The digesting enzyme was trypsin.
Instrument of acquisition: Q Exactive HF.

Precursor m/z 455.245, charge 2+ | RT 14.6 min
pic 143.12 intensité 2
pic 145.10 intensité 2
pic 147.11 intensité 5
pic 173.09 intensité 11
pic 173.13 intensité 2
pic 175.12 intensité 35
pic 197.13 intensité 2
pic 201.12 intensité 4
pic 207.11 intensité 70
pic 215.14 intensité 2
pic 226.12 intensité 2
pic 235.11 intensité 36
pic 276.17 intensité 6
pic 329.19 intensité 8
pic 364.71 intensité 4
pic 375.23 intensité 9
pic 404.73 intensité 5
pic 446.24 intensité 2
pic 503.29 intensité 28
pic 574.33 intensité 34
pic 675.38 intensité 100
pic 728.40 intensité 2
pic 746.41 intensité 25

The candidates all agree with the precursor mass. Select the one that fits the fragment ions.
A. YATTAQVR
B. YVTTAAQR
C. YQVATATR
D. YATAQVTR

D: YATAQVTR. Match counts for b and y ions: 5 for A, 2 for B, 3 for C and 8 for D.

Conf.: 0.99
What each peak is: 145.10 int(AT-CO), 173.09 int(AT), 173.13 int(VT-CO), 175.12 y_1, 201.12 int(VT), 207.11 a_2, 235.11 b_2, 276.17 y_2, 329.19 y_6-H2O(2+), 364.71 y_7-H2O(2+), 375.23 y_3, 446.24 prec-H2O(2+), 503.29 y_4, 574.33 y_5, 675.38 y_6, 728.40 y_7-H2O, 746.41 y_7